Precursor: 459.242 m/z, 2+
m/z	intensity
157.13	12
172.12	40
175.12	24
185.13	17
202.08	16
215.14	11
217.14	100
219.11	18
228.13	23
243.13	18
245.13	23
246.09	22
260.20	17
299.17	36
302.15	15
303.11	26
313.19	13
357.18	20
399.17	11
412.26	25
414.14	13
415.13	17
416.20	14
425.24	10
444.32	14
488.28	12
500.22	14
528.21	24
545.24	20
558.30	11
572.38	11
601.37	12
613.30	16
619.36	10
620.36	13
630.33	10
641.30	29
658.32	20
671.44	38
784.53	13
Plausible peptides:
* LENMGLIAG [probable, 95%]
PTMs: none
Chemical formula: C39H68N10O13S
Calculated mass: 916.4688 Da
Share of listed intensity explained: 19%
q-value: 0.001
Organism: Ruegeria pomeroyi
Assigned peaks:
157.13	12	?
172.12	40	?
175.12	24	?
185.13	17	?
202.08	16	?
215.14	11	a(2)
217.14	100	?
219.11	18	?
228.13	23	?
243.13	18	b(2)
245.13	23	?
246.09	22	?
260.20	17	?
299.17	36	?
302.15	15	?
303.11	26	?
313.19	13	?
357.18	20	b(3)
399.17	11	?
412.26	25	?
414.14	13	?
415.13	17	?
416.20	14	?
425.24	10	?
444.32	14	?
488.28	12	?
500.22	14	?
528.21	24	b(5)-NH3
545.24	20	b(5)
558.30	11	?
572.38	11	?
601.37	12	?
613.30	16	?
619.36	10	?
620.36	13	?
630.33	10	a(6)
641.30	29	b(6)-NH3
658.32	20	b(6)
671.44	38	?
784.53	13	?
Likely co-fragmented peptide: MLVQAILK/2 at m/z 458.29, with b(2) 245.13, y(2) 260.20, y(4) 444.32, y(5) 572.38, y(6) 671.44, y(7) 784.53

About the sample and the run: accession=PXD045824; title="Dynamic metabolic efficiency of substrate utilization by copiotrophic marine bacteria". Species listed for the study: Alteromonas macleodii and Ruegeria pomeroyi DSS-3. Recorded for this sample: strain: DSS-3; material: cells; medium: glucose + acetate. Protease used: trypsin. Tandem mass spectra were obtained on Orbitrap Fusion.